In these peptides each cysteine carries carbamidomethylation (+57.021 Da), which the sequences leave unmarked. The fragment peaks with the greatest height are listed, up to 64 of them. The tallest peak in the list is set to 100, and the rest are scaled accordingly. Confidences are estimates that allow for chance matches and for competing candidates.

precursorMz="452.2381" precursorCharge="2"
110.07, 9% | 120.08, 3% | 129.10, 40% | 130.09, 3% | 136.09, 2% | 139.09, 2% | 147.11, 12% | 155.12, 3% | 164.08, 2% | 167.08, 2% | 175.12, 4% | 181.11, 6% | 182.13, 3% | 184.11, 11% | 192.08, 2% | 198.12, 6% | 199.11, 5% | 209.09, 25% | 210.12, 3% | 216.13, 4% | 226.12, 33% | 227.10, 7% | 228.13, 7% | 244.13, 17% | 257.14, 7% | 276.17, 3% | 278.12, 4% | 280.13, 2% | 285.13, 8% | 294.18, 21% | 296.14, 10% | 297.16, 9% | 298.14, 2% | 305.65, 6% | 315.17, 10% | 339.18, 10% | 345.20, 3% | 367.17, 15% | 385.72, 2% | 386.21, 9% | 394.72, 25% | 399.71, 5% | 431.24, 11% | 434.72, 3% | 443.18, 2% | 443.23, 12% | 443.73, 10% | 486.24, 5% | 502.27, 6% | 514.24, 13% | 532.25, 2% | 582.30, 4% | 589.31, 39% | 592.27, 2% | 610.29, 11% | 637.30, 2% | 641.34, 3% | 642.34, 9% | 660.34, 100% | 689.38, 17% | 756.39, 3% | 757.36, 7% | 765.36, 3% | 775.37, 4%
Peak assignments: 110.07: imm(H); 120.08: imm(F); 129.10: y1-18; 130.09: y1-17; 147.11: y1; 216.13: a2; 226.12: b2-18; 227.10: b2-17; 244.13: b2; 257.14: int. HF-28; 276.17: y2-18; 278.12: int. SAH-18; 285.13: int. HF; 294.18: y2; 296.14: int. SAH; 297.16: b3-18; 298.14: b3-17; 305.65: b6^2; 315.17: b3; 367.17: int. ASAH; 385.72: y7-18^2; 386.21: y7-17^2; 394.72: y7^2; 431.24: y3; 443.23: precursor-18^2; 502.27: y4; 582.30: a6; 589.31: y5; 610.29: b6; 642.34: y6-18; 660.34: y6; 757.36: b7
First choice: DKASAHFK (99%)
Molecular formula: C40H62N12O12; Explained intensity: 73%; Order taken from the database: none

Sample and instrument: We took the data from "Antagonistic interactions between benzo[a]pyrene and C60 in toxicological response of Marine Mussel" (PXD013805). Source organism: Mytilus galloprovincialis. Experimental condition: material: digestive gland. Digest: trypsin. Spectra from LTQ Orbitrap Velos.